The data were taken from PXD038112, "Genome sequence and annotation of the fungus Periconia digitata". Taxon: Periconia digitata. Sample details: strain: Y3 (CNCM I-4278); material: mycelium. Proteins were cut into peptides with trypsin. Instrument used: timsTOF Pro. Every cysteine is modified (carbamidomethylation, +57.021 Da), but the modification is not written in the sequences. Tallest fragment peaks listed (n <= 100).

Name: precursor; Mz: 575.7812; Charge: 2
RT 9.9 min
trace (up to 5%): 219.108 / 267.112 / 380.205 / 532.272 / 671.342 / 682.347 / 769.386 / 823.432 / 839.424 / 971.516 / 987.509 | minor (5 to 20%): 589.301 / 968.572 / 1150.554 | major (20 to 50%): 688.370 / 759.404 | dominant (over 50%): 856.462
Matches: {"YMPAVGDNKR": "near certain, 99%"}
Chemical formula: C49H79N15O15S
Monoisotopic mass: 1149.5601 Da
Error: -10.6 ppm
Protein match: inositol-3-phosphate synthase (PDIGIT_LOCUS14147, A0A9W4USD0)
Position in protein: 410-419
Taxon: Periconia digitata
Matched peaks:
267.112 a2
380.205 y7^2
532.272 y4
589.301 y5
671.342 y6-17
688.370 y6
759.404 y7
839.424 y8-17
856.462 y8
987.509 y9
1150.554 precursor